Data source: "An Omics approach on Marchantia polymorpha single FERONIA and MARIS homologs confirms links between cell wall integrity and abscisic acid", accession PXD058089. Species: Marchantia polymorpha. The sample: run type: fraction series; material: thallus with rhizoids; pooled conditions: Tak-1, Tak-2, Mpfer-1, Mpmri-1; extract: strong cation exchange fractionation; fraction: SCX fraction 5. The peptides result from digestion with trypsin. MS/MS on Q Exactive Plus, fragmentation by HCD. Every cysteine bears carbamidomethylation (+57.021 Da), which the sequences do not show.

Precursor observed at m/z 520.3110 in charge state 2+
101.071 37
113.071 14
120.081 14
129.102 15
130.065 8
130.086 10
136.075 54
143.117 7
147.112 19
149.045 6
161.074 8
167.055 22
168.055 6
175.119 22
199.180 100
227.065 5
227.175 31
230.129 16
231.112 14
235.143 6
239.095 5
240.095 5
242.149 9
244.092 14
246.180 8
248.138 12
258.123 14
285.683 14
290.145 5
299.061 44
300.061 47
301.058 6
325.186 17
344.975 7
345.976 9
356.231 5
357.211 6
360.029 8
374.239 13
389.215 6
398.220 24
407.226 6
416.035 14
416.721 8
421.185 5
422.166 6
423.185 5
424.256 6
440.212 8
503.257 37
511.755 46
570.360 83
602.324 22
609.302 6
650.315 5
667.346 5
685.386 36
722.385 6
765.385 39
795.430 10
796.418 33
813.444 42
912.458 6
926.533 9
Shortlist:
1. LLQDPVQVK - very high
Molecular formula: C47H82N12O14 | Matched intensity: 47% | Bond coverage: 7 of 8 | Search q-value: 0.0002
Ions assigned:
101.07 → Q immonium
129.10 → y1-H2O
130.09 → y1-NH3
147.11 → y1
199.18 → a2
227.18 → b2
246.18 → y2
285.68 → y5^2
325.19 → int(PVQ)
356.23 → y3-H2O
357.21 → y3-NH3
374.24 → y3
398.22 → y7-H2O^2
407.23 → y7^2
424.26 → int(PVQV)
440.21 → int(QDPV)
570.36 → y5
685.39 → y6
795.43 → y7-H2O
796.42 → y7-NH3
813.44 → y7
926.53 → y8
Probably mixed in: QFYVNVDR, charge 2, m/z 520.76; its peaks: y1 175.12, y2 290.15, y3 389.22, y4 503.26, y5 602.32, y6 765.39, y7 912.46